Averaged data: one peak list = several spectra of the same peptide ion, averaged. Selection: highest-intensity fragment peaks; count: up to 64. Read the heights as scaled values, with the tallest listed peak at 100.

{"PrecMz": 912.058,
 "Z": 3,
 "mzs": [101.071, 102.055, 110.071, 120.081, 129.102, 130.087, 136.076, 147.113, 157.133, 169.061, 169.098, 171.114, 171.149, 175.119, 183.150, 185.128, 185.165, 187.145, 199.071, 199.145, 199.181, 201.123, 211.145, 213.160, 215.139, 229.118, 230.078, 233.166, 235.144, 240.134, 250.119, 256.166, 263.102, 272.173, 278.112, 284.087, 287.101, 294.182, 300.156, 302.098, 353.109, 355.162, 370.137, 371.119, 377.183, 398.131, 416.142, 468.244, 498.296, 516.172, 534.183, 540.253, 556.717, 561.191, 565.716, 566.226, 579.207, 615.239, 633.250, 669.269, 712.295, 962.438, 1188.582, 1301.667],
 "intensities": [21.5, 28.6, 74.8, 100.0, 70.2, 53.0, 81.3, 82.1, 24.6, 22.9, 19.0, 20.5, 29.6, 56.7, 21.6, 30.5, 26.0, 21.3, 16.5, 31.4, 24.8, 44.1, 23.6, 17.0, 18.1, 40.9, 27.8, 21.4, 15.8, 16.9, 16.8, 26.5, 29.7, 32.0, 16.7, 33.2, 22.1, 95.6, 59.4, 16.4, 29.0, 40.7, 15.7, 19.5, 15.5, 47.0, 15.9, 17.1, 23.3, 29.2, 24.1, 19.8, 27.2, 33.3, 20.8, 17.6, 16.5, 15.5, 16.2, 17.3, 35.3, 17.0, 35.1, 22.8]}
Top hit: EGDNYVVLSDILGDEDHLGDMDFK with a potassium ion in place of a proton (+37.956 Da) (unlocalised)
Estimated probability: 0.90
Close rivals: none in contention
Protein match: Polyribonucleotide nucleotidyltransferase (pnp, P05055)
Position in protein: 471-494
Species: Escherichia coli
Annotation: Imm-F (120.081), y2 (294.182), y1 (147.113), Imm-Y (136.076), Imm-H (110.071), y1-H2O (129.102), y1-NH3 (130.087), b4-H2O (398.131), internal LS (201.123), internal DI (229.118), y6 (712.295), b5-H2O (561.191), b3-H2O (284.087), internal VV (199.145), internal DF (263.102), internal VV-CO (171.149), a1 (102.055), internal DN (230.078), internal VL-CO (185.165), b2-H2O (169.061), internal GDN (287.101), internal LG (171.114), y4 (540.253), internal VL (213.160), y8 (962.438), internal NY-CO (250.119), internal NY (278.112), b5 (579.207), b3 (302.098), b4 (416.142), internal NYV (377.183)

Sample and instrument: Source species: Escherichia coli. Dissociation method: HCD.